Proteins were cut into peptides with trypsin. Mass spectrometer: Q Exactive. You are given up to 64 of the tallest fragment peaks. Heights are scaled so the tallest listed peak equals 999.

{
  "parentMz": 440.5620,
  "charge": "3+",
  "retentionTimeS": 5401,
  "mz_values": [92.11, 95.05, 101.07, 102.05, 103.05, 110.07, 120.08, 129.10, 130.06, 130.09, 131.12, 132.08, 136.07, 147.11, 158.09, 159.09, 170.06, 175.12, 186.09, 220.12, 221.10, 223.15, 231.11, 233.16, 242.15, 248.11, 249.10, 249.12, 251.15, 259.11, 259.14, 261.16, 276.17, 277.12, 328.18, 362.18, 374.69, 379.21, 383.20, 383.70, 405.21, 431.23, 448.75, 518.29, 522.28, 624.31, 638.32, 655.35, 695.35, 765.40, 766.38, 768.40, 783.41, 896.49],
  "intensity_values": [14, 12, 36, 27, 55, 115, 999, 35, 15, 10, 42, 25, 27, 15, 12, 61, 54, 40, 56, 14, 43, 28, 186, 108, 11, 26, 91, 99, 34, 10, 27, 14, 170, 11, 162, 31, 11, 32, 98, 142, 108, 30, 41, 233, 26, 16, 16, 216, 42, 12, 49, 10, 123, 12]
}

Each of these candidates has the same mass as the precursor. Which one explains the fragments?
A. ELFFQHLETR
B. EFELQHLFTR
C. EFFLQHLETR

It is C, EFFLQHLETR.

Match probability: 0.99
Labelled peaks: y1 = 175.12, y2 = 276.17, y3 = 405.21, y4 = 518.29, y5 = 655.35, y5(2+) = 328.18, y6 = 783.41, y7 = 896.49, y7(2+) = 448.75, y8(2+) = 522.28, b2 = 277.12, y1-NH3 = 158.09, y2-NH3 = 259.14, y5-NH3 = 638.32, y6-H2O = 765.40, y6-NH3 = 766.38, y6-H2O(2+) = 383.20, y6-NH3(2+) = 383.70, b2-H2O = 259.11, a1 = 102.05, a2 = 249.12, int(HL-CO) = 223.15, int(FL-CO) = 233.16, int(LQ) = 242.15, int(HL) = 251.15, int(FL) = 261.16, int(LQH) = 379.21, Q immonium = 101.07, H immonium = 110.07, F immonium = 120.08